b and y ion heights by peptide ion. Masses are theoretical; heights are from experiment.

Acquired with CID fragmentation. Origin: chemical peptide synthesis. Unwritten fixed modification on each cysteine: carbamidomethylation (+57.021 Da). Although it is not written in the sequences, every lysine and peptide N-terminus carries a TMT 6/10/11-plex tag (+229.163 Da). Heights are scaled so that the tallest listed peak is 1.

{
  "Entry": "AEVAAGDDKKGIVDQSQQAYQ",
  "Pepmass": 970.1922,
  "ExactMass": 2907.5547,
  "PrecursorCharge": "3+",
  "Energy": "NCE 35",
  "msms": {"301.207": [0.01, "b(1)"], "310.140": [0.02, "y(2)"], "430.250": [0.07, "b(2)"], "509.235": [0.03, "y(4)"], "529.318": [0.06, "b(3)"], "600.355": [0.07, "b(4)"], "637.294": [0.02, "y(5)"], "658.367": [0.05, "b(9)^2"], "671.393": [0.06, "b(5)"], "724.326": [0.03, "y(6)"], "728.414": [0.04, "b(6)"], "797.425": [0.02, "y(12)^2"], "836.995": [0.16, "b(10)^2"], "843.441": [0.92, "b(7)"], "852.385": [0.18, "y(7)"], "865.506": [0.08, "b(11)^2"], "922.048": [1.00, "b(12)^2"], "958.468": [0.19, "b(8)"], "1029.096": [1.00, "b(14)^2"], "1033.568": [0.25, "y(14)^2"], "1093.125": [0.12, "b(15)^2"], "1119.592": [0.04, "y(16)^2"], "1136.641": [0.07, "b(16)^2"], "1155.110": [0.01, "y(17)^2"], "1190.629": [0.04, "y(18)^2"], "1200.671": [0.12, "b(17)^2"], "1236.585": [0.02, "y(11)"], "1240.163": [0.02, "y(19)^2"], "1264.700": [0.06, "b(18)^2"], "1300.218": [0.10, "b(19)^2"], "1304.685": [0.04, "y(20)^2"], "1315.726": [0.01, "b(9)"], "1381.750": [0.01, "b(20)^2"]}
}

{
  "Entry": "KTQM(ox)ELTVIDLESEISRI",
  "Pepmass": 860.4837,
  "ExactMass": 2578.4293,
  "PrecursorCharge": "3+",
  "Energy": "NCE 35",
  "msms": {"375.235": [0.05, "y(3)"], "408.771": [0.10, "b(3)^2"], "488.319": [0.15, "y(4)"], "546.810": [0.20, "b(5)^2"], "587.428": [0.15, "b(1)"], "603.352": [0.35, "b(6)^2"], "617.362": [0.15, "y(5)"], "637.354": [0.15, "y(11)^2"], "653.876": [0.50, "b(7)^2"], "687.877": [0.10, "y(12)^2"], "688.476": [0.10, "b(2)"], "703.410": [0.50, "b(8)^2"], "704.394": [0.35, "y(6)"], "744.419": [0.15, "y(13)^2"], "759.952": [0.45, "b(9)^2"], "808.941": [0.10, "y(14)^2"], "816.534": [1.00, "b(3)"], "817.465": [1.00, "b(10)^2"], "833.436": [0.95, "y(7)"], "938.529": [0.25, "b(12)^2"], "946.520": [0.60, "y(8)"], "982.045": [0.05, "b(13)^2"], "1046.566": [0.15, "b(14)^2"], "1061.547": [0.50, "y(9)"], "1103.108": [0.10, "b(15)^2"], "1146.624": [0.05, "b(16)^2"], "1174.631": [0.45, "y(10)"], "1273.700": [0.20, "y(11)"], "1374.747": [0.15, "y(12)"], "1487.832": [0.05, "y(13)"]}
}

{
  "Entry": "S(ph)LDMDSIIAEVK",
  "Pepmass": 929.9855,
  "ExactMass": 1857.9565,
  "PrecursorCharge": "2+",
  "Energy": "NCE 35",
  "msms": {"376.276": [0.93, "y(1)"], "397.169": [0.11, "b(1)"], "475.344": [0.46, "y(2)"], "510.253": [0.04, "b(2)"], "604.387": [0.26, "y(3)"], "617.849": [0.11, "y(9)^2"], "625.280": [0.37, "b(3)"], "675.424": [0.51, "y(4)"], "731.905": [0.12, "y(11)^2"], "756.320": [0.19, "b(4)"], "788.508": [0.65, "y(5)"], "871.347": [0.98, "b(5)"], "901.592": [0.23, "y(6)"], "958.379": [0.04, "b(6)"], "988.624": [1.00, "y(7)"], "1071.463": [0.02, "b(7)"], "1103.651": [0.23, "y(8)"], "1184.547": [0.19, "b(8)"], "1234.691": [0.58, "y(9)"], "1255.584": [0.18, "b(9)"], "1349.718": [0.12, "y(10)"], "1384.627": [0.14, "b(10)"], "1462.802": [0.16, "y(11)"], "1483.695": [0.19, "b(11)"]}
}

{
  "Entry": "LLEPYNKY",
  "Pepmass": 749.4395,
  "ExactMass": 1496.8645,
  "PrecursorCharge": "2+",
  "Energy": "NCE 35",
  "msms": {"343.254": [0.25, "b(1)"], "456.338": [0.23, "b(2)"], "457.253": [0.05, "y(5)^2"], "521.774": [0.01, "y(6)^2"], "539.339": [0.07, "y(2)"], "585.381": [0.77, "b(3)"], "653.382": [0.14, "y(3)"], "658.903": [0.26, "b(7)^2"], "682.434": [0.03, "b(4)"], "816.445": [0.04, "y(4)"], "845.497": [0.04, "b(5)"], "913.498": [1.00, "y(5)"], "959.540": [0.04, "b(6)"], "1042.541": [0.21, "y(6)"], "1155.625": [0.25, "y(7)"]}
}

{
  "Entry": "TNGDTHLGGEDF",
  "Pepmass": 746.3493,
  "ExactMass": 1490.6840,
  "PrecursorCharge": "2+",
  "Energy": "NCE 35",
  "msms": {"281.113": [0.02, "y(2)"], "331.218": [0.03, "b(1)"], "428.212": [0.20, "b(6)^2"], "445.261": [0.01, "b(2)"], "467.177": [0.02, "y(4)"], "484.754": [0.18, "b(7)^2"], "513.264": [0.14, "b(8)^2"], "524.199": [0.03, "y(5)"], "541.775": [0.12, "b(9)^2"], "581.244": [0.10, "y(11)^2"], "606.296": [0.41, "b(10)^2"], "617.309": [0.52, "b(4)"], "637.283": [0.13, "y(6)"], "663.810": [1.00, "b(11)^2"], "718.357": [0.31, "b(5)"], "774.342": [0.06, "y(7)"], "855.416": [0.32, "b(6)"], "875.389": [0.33, "y(8)"], "968.500": [0.26, "b(7)"], "1025.521": [0.03, "b(8)"], "1047.438": [0.01, "y(10)"]}
}